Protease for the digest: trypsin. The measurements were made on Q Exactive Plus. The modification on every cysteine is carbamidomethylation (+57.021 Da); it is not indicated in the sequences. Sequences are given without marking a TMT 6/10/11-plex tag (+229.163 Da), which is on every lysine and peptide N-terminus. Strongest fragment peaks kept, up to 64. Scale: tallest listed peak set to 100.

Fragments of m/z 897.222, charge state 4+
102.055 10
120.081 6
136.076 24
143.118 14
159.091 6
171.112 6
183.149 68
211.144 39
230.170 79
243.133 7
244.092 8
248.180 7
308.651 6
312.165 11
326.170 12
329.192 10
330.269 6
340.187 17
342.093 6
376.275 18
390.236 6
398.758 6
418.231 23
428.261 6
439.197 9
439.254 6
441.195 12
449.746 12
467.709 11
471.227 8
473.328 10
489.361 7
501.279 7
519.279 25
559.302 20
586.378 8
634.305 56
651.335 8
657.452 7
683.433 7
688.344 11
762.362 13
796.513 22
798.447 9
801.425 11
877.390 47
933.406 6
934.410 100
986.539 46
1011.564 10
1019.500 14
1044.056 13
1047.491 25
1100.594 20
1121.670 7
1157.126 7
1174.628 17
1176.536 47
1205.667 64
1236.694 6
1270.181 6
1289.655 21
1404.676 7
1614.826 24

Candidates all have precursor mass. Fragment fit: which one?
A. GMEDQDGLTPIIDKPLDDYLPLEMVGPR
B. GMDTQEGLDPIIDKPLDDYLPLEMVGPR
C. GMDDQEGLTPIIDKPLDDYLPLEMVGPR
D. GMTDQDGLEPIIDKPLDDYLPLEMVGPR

Choose D, GMTDQDGLEPIIDKPLDDYLPLEMVGPR.

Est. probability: 99%
Assigned peaks: 102.055 (imm E), 136.076 (imm Y), 143.118 (int. GL-CO), 171.112 (int. GL), 183.149 (int. PI-CO), 211.144 (int. PI), 230.170 (whole tag), 243.133 (int. LE), 244.092 (int. DQ), 312.165 (y(3)-NH3), 326.170 (int. PLD), 329.192 (y(3)), 340.187 (int. LEP), 390.236 (a(2)), 418.231 (b(2)), 428.261 (y(4)), 439.254 (int. PIID), 441.195 (int. PLDD), 449.746 (y(8)^2+), 471.227 (int. PLEM), 519.279 (b(3)), 559.302 (y(5)), 586.378 (int. IDK), 634.305 (b(4)), 688.344 (y(6)), 762.362 (b(5)), 796.513 (int. PIIDK), 801.425 (y(7)), 877.390 (b(6)), 934.410 (b(7)), 1011.564 (y(9)), 1019.500 (a(8)), 1044.056 (y(16)^2+), 1047.491 (b(8)), 1100.594 (y(17)^2+), 1157.126 (y(18)^2+), 1174.628 (y(10)), 1176.536 (b(9)), 1205.667 (y(19)^2+), 1270.181 (y(20)^2+), 1289.655 (y(11)), 1404.676 (y(12)), 1614.826 (y(14))